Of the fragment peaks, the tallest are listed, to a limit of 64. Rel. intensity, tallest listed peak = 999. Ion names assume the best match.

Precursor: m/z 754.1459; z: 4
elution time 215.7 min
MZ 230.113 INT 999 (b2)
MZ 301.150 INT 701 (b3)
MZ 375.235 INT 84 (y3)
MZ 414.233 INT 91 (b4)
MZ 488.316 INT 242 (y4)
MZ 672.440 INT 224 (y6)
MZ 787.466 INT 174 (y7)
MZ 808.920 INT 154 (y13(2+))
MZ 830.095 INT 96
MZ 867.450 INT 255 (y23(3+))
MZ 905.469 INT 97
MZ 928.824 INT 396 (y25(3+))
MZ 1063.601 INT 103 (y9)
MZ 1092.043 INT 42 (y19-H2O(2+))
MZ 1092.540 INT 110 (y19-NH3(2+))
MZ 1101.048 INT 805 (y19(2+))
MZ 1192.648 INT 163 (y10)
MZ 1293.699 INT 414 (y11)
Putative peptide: TQAIISAKPATEADWHTEYLDAILSIR - probable, 90%
Modifications: none
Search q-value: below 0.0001
Species: Pseudomonas putida
Order not fixed by the main ion series: T1-Q2, I5-K8, P9-D14, W15-H16, Y19-L20, A22-I23, S25-R27

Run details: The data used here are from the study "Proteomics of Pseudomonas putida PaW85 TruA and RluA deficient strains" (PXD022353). The origin of the sample is Pseudomonas putida KT2440. The sample: strain: PaW85 (KT2440 isogenic); material: whole cells; genotype: truA deletion; medium: M9 glucose + casamino acids; time: mid-log phase. Digestion of the proteins employed trypsin. Recorded on LTQ Orbitrap XL.